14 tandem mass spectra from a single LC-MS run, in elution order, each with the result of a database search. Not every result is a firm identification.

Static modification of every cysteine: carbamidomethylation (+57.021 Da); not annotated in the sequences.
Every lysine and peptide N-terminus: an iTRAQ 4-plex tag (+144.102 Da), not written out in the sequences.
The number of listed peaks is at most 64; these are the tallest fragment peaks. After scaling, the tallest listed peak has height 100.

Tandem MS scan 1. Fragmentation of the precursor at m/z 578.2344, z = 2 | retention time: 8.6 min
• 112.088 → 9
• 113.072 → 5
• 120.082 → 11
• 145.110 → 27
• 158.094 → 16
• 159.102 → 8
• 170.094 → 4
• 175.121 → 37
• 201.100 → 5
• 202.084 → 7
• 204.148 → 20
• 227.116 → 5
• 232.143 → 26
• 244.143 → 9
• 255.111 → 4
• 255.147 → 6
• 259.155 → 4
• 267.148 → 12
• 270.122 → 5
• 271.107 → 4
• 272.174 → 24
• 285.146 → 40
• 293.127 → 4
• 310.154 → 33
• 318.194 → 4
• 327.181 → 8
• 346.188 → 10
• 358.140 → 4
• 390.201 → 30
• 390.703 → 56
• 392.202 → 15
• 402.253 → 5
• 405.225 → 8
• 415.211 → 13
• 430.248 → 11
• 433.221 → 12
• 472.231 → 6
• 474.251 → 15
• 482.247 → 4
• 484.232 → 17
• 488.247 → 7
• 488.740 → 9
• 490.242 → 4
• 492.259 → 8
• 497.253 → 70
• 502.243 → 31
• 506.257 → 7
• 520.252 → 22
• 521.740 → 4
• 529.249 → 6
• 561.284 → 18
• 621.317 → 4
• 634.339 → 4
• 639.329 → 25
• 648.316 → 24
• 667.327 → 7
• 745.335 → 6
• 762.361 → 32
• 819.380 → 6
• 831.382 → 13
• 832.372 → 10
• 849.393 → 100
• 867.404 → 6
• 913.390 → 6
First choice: SNSSFM[Oxidation]S[Phospho]R, probable
Precursor mass error: -0.6 ppm | Bonds covered: 6 of 7
Matched peaks:
mz,ion
112.088,imm R-NH3
120.082,imm F
145.110,intact tag
158.094,y1-NH3
175.121,y1
204.148,a1
232.143,b1
244.143,y2-H3PO4
318.194,a2
346.188,b2
405.225,a3
415.211,b3-H2O
433.221,b3
492.259,a4
502.243,b4-H2O
520.252,b4
529.249,prec-H3PO4 2+
639.329,a5
667.327,b5

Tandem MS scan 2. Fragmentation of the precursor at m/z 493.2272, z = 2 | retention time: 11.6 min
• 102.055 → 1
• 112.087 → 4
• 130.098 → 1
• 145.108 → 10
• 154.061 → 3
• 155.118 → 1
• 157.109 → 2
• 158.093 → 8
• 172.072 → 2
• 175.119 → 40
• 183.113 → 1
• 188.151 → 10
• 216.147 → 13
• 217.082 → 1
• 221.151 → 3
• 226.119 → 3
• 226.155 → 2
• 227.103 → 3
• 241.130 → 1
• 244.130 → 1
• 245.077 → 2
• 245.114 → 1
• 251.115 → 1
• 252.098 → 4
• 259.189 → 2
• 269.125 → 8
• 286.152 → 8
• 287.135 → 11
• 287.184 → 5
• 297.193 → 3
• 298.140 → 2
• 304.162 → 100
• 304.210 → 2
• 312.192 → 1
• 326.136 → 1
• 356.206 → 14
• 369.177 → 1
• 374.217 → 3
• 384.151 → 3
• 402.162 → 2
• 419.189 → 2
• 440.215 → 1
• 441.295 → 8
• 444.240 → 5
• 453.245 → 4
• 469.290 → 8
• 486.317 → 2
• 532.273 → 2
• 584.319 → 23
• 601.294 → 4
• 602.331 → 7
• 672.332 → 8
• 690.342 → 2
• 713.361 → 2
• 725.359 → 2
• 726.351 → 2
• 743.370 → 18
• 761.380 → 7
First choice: AAS[Phospho]LDER, probable
Precursor mass error: -0.1 ppm | Bonds covered: 6 of 6
Matched peaks:
mz,ion
102.055,imm E
112.087,imm R-NH3
145.108,intact tag
157.109,y1-H2O
158.093,y1-NH3
175.119,y1
188.151,a1
216.147,b1
217.082,internal DE-CO
245.077,internal DE
259.189,a2
286.152,y2-H2O
287.135,y2-NH3
287.184,b2
304.162,y2
356.206,b3-H3PO4
402.162,y3-NH3
419.189,y3
444.240,prec-H3PO4 2+
469.290,b4-H3PO4
532.273,y4
584.319,b5-H3PO4
601.294,y5-H3PO4
672.332,y6-H3PO4
713.361,b6-H3PO4

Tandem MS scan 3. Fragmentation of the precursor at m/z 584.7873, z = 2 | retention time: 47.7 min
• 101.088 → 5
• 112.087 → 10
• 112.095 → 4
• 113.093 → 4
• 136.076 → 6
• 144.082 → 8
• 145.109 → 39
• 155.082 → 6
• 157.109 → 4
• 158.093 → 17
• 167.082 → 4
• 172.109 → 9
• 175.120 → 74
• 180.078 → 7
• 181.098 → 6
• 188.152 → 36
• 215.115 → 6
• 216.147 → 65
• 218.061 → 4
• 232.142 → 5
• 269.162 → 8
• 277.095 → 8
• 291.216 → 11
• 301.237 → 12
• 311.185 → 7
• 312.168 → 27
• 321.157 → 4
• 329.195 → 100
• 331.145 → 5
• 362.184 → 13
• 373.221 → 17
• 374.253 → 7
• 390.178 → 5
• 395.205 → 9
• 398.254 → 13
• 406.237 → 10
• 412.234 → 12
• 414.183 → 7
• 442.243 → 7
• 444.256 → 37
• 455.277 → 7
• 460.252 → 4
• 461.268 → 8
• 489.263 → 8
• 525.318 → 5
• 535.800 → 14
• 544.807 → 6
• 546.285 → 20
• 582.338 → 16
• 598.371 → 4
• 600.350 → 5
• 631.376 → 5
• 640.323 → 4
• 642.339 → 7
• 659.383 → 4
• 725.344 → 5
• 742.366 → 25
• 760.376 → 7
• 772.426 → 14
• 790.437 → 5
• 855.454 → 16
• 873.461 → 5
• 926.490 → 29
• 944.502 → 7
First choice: AICGLT[Phospho]PGR, confident
Precursor mass error: +0.6 ppm | Bonds covered: 6 of 8
Matched peaks:
mz,ion
112.087,imm R-NH3
145.109,intact tag
155.082,internal PG
157.109,y1-H2O
158.093,y1-NH3
175.120,y1
188.152,a1
215.115,y2-NH3
216.147,b1
218.061,internal CG
232.142,y2
301.237,a2
311.185,y3-H2O
312.168,y3-NH3
329.195,y3
331.145,internal ICG
412.234,y4-H3PO4
461.268,a3
489.263,b3
525.318,y5-H3PO4
535.800,prec-H3PO4 2+
546.285,b4
582.338,y6-H3PO4
742.366,y7-H3PO4
855.454,y8-H3PO4

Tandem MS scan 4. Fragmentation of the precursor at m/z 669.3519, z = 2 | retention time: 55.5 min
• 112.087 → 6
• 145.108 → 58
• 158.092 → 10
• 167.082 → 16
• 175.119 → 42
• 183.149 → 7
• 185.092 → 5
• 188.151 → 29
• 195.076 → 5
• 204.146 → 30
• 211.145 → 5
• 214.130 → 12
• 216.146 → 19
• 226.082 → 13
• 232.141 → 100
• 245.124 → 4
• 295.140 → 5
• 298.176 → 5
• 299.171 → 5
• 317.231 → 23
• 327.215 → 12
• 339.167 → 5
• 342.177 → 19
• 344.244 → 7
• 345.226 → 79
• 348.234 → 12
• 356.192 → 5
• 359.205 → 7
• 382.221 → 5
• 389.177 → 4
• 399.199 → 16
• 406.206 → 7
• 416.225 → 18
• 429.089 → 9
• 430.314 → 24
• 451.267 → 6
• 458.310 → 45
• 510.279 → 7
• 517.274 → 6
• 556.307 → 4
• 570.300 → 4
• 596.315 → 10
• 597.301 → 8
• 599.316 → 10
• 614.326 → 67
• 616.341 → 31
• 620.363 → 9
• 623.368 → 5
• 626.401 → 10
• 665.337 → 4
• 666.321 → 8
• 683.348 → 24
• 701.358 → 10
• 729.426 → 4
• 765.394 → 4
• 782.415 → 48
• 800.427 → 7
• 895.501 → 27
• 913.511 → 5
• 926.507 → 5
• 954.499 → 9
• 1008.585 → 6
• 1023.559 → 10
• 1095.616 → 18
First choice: SILVS[Phospho]PTGPSR, confident
Precursor mass error: +1.4 ppm | Bonds covered: 8 of 10
Matched peaks:
mz,ion
112.087,imm R-NH3
145.108,intact tag
158.092,y1-NH3
167.082,internal PS-H2O
175.119,y1
185.092,internal PS
204.146,a1
232.141,b1
245.124,y2-NH3
317.231,a2
327.215,b2-H2O
342.177,y3-NH3
345.226,b2
359.205,y3
399.199,y4-NH3
416.225,y4
430.314,a3
458.310,b3
517.274,y5
596.315,y6-H2O
597.301,y6-NH3
614.326,y6
620.363,prec-H3PO4 2+
626.401,b5-H3PO4
683.348,y7-H3PO4
782.415,y8-H3PO4
895.501,y9-H3PO4
1008.585,y10-H3PO4

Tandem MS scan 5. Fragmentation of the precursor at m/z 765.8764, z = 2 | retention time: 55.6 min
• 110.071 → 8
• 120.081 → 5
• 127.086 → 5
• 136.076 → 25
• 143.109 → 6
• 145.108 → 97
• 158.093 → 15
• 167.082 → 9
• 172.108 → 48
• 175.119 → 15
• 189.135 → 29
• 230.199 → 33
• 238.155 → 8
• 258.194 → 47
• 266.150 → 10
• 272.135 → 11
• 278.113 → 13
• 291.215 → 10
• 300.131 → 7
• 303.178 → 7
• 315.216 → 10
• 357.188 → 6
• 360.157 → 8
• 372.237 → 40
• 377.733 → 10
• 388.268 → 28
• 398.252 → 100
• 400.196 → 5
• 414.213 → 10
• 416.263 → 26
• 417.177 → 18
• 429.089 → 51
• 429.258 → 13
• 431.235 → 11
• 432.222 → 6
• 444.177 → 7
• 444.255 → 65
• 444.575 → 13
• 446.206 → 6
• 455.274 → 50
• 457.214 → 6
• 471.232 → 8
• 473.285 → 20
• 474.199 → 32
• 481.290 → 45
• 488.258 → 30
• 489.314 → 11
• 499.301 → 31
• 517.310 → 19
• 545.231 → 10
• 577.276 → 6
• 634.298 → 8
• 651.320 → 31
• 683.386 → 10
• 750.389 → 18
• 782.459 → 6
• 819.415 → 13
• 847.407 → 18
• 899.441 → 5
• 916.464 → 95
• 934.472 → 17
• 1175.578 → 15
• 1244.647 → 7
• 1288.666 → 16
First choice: none found

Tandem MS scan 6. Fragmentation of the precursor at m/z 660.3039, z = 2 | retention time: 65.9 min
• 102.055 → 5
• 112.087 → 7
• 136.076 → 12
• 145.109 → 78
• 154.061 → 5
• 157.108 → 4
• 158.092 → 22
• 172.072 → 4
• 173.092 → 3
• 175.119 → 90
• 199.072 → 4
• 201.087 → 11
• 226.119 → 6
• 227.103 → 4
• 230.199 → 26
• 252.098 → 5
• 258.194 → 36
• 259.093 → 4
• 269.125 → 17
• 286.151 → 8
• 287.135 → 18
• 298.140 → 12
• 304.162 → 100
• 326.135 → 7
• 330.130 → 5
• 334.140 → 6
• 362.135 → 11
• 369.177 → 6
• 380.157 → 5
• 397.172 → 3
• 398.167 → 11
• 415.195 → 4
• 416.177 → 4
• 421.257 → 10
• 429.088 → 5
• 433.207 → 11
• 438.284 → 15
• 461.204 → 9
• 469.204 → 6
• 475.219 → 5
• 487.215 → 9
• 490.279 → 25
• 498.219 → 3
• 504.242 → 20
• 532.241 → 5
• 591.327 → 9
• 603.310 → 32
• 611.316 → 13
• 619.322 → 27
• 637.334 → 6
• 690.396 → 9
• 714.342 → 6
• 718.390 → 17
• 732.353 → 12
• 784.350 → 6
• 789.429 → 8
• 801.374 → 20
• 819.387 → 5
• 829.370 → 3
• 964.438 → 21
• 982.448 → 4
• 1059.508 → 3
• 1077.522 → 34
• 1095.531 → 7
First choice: LYS[Phospho]EVAEER, confident
Precursor mass error: +0.3 ppm | Bonds covered: 8 of 8
Matched peaks:
mz,ion
102.055,imm E
112.087,imm R-NH3
136.076,imm Y
145.109,intact tag
157.108,y1-H2O
158.092,y1-NH3
173.092,internal AE-CO
175.119,y1
201.087,internal AE
230.199,a1
258.194,b1
259.093,internal EE
286.151,y2-H2O
287.135,y2-NH3
304.162,y2
330.130,internal AEE
415.195,y3-H2O
416.177,y3-NH3
421.257,b2
433.207,y3
487.215,y4-NH3
490.279,b3-H3PO4
504.242,y4
603.310,y5
611.316,prec-H3PO4 2+
619.322,b4-H3PO4
714.342,y6-H2O
718.390,b5-H3PO4
732.353,y6
789.429,b6-H3PO4
801.374,y7-H3PO4
964.438,y8-H3PO4

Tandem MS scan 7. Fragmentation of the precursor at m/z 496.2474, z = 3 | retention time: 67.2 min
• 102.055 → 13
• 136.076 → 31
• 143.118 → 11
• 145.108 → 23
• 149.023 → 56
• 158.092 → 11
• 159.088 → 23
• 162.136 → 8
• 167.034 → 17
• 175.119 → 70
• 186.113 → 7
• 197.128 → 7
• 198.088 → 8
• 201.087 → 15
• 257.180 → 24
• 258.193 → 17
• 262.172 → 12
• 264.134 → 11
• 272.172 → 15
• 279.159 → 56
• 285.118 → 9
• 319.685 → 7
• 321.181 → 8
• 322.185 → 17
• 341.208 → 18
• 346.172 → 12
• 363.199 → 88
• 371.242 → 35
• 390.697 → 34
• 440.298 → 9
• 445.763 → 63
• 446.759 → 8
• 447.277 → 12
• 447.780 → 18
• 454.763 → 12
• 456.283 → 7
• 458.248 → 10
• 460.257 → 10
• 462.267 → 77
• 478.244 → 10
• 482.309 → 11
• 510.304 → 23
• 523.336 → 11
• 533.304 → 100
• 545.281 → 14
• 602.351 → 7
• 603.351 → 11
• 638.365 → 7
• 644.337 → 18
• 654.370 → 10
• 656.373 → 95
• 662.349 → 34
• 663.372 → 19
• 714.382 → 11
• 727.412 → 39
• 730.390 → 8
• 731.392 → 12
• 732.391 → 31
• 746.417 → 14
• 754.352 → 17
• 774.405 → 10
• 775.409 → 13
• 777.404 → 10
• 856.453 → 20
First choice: LLS[Phospho]TDAEAVSTR, likely; LLST[Phospho]DAEAVSTR, unlikely
Matched peaks for the leading candidate:
mz,ion
102.055,imm E
145.108,intact tag
158.092,y1-NH3
175.119,y1
201.087,internal AE
258.193,b1
346.172,y3-NH3
363.199,y3
440.298,b3-H3PO4
462.267,y4
533.304,y5
644.337,y6-H2O
656.373,b5-H3PO4
662.349,y6
727.412,b6-H3PO4
754.352,b5
856.453,b7-H3PO4

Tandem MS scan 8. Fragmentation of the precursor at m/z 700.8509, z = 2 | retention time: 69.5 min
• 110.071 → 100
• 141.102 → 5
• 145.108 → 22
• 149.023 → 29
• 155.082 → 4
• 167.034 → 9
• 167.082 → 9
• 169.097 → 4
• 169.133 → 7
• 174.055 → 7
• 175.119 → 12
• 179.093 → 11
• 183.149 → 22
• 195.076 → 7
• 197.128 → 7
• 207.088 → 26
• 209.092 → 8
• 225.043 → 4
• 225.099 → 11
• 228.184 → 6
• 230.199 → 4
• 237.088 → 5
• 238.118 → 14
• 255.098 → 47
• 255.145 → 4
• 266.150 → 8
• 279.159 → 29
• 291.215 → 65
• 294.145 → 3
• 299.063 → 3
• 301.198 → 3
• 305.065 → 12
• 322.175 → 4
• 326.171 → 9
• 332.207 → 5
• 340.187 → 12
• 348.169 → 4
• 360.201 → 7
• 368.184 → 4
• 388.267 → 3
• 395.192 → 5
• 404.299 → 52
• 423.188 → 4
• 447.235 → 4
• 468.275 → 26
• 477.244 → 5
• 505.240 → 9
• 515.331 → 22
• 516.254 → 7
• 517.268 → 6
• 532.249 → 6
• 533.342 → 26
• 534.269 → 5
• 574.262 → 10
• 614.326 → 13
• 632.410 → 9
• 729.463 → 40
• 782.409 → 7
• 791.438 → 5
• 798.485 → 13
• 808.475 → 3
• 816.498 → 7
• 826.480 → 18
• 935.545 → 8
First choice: none found

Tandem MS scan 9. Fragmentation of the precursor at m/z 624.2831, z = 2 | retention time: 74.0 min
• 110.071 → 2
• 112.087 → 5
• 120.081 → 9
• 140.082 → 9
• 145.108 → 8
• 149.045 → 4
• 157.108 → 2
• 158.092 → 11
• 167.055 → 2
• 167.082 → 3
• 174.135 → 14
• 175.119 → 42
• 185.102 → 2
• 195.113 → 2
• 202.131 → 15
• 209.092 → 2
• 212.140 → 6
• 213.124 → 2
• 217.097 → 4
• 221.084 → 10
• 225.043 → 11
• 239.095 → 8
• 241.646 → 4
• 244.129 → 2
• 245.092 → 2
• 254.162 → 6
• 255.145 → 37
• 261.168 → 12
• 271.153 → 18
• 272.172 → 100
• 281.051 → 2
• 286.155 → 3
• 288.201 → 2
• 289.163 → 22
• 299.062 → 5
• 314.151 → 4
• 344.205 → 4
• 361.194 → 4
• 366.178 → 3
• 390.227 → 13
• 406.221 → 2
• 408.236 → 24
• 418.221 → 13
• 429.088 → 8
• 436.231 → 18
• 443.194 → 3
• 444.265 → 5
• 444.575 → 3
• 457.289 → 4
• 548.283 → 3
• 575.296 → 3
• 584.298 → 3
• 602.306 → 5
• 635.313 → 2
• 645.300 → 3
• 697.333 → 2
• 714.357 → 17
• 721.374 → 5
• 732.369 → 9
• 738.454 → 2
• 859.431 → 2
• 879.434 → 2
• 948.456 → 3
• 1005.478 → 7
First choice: GS[Phospho]FPSFEPR, likely; GSFPS[Phospho]FEPR, unlikely
Matched peaks for the leading candidate:
mz,ion
112.087,imm R-NH3
120.081,imm F
145.108,intact tag
157.108,y1-H2O
158.092,y1-NH3
174.135,a1
175.119,y1
202.131,b1
254.162,y2-H2O
255.145,y2-NH3
271.153,b2-H3PO4
272.172,y2
418.221,b3-H3PO4
548.283,y4
575.296,prec-H3PO4 2+
602.306,b5-H3PO4
635.313,y5
714.357,y6-H2O
732.369,y6
879.434,y7
948.456,y8-H3PO4

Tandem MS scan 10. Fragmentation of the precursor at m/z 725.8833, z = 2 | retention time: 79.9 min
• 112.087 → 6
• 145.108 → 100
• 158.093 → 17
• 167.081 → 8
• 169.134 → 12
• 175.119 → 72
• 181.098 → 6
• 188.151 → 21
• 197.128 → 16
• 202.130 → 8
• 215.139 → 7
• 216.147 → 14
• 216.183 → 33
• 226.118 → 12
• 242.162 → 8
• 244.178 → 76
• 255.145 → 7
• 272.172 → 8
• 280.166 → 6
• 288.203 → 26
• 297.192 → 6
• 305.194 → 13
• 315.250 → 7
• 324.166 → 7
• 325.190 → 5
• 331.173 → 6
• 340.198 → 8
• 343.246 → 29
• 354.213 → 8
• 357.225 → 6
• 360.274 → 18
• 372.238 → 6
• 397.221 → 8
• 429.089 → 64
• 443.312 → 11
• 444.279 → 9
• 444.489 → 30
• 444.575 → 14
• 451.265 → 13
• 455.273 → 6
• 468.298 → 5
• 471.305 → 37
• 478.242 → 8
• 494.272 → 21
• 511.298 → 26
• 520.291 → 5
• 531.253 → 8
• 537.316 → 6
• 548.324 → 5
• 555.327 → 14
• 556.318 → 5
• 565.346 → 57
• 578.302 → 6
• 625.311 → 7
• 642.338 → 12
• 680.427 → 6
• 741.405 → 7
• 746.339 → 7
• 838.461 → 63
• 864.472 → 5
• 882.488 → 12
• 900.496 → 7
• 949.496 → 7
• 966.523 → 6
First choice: VVQPVMPTS[Phospho]LR, probable; VVQPVMPT[Phospho]SLR, unlikely
Precursor mass error: -1.1 ppm | Bonds covered: 5 of 10
Matched peaks for the leading candidate:
mz,ion
112.087,imm R-NH3
145.108,intact tag
158.093,y1-NH3
175.119,y1
216.183,a1
244.178,b1
288.203,y2
315.250,a2
325.190,internal VQP
343.246,b2
357.225,y3-H3PO4
443.312,a3
471.305,b3
555.327,y5-H3PO4
882.488,y8-H3PO4

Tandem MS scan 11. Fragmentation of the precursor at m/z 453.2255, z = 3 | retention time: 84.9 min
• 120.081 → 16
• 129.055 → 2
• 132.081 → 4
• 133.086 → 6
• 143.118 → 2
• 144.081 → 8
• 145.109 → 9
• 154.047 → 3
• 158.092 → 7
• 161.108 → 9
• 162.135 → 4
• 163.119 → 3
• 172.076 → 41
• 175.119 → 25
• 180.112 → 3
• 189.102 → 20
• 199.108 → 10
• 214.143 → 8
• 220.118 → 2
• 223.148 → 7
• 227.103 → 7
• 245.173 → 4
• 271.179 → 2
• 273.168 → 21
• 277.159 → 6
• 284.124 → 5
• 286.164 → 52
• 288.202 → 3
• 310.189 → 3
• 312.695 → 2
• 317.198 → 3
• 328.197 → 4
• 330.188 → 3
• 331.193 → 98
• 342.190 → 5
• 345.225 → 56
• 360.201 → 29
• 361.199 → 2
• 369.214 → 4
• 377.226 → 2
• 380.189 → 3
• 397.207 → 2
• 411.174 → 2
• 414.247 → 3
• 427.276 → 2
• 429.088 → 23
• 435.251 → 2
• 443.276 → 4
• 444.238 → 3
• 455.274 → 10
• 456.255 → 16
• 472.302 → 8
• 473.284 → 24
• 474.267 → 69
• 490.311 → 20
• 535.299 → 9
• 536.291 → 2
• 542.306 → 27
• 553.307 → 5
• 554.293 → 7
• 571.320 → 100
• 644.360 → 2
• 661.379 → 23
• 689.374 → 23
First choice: QSIS[Phospho]FPEGLR, confident
Precursor mass error: -1.0 ppm | Bonds covered: 8 of 9
Matched peaks:
mz,ion
120.081,imm F
145.109,intact tag
158.092,y1-NH3
175.119,y1
199.108,internal PE-CO
227.103,internal PE
245.173,a1
271.179,y2-NH3
273.168,b1
277.159,y5-H2O 2+
284.124,internal PEG
286.164,y5 2+
288.202,y2
328.197,y3-NH3
342.190,b2-H2O
345.225,y3
360.201,b2
361.199,b2 13C
397.207,internal PEGL
455.274,b3-H2O
456.255,b3-NH3
473.284,b3
474.267,y4
542.306,b4-H3PO4
553.307,y5-H2O
554.293,y5-NH3
571.320,y5
689.374,b5-H3PO4

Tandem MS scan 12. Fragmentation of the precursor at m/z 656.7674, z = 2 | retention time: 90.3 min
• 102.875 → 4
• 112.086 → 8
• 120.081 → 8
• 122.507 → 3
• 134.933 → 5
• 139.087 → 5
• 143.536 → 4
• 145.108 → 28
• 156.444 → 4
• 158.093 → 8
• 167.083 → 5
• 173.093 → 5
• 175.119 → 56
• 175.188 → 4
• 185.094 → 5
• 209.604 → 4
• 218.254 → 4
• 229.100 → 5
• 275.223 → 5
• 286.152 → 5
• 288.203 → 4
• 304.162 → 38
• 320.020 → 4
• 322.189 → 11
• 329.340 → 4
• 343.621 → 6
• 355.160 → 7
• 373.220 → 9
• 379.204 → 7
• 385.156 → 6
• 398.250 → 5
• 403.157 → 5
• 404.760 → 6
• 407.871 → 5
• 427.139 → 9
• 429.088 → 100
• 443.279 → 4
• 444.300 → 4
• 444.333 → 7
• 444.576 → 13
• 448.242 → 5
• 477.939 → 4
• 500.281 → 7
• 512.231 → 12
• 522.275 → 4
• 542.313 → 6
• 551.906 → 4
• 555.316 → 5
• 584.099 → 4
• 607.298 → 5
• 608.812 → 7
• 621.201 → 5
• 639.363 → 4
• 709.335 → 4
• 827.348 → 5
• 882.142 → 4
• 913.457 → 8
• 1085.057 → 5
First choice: no confident match

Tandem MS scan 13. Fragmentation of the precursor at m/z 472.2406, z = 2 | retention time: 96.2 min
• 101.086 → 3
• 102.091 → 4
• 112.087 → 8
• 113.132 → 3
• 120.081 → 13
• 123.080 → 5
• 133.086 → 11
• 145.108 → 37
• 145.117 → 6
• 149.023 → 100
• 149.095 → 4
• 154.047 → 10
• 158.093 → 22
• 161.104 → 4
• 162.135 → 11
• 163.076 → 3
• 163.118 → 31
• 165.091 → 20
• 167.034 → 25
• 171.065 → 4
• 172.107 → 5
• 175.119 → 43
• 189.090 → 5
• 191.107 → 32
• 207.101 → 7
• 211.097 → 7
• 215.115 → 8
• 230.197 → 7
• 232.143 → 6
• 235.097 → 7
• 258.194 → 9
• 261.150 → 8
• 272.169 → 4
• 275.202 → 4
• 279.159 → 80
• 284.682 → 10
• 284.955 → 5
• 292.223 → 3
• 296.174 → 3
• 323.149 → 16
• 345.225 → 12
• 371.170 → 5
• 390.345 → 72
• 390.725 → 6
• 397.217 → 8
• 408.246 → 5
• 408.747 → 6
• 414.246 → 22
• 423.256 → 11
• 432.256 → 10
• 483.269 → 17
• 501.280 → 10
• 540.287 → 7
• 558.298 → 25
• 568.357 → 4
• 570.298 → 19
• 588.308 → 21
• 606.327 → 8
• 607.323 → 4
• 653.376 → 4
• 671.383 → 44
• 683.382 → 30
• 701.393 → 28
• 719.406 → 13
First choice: none found

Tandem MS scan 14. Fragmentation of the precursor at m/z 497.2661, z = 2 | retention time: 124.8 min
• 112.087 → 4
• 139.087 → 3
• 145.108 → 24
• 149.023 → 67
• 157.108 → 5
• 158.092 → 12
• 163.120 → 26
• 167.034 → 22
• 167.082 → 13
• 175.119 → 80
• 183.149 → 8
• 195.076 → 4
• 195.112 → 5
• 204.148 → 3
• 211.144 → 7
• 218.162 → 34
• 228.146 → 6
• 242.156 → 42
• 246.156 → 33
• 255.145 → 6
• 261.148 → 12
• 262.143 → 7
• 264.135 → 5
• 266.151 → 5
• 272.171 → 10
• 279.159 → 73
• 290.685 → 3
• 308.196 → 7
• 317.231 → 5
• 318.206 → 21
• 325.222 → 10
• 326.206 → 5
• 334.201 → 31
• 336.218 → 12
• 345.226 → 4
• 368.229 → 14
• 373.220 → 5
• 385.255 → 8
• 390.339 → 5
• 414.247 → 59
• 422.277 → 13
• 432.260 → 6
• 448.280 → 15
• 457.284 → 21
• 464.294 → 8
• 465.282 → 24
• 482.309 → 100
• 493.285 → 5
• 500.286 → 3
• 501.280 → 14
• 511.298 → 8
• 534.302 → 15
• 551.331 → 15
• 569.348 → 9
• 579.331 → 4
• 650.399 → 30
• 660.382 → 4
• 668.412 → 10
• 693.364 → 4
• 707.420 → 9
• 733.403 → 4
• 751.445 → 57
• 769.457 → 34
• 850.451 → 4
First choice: no peptide assigned

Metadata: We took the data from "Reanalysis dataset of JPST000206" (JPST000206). The material is from Homo sapiens. Protease used: trypsin. Instrument = LTQ Orbitrap Velos.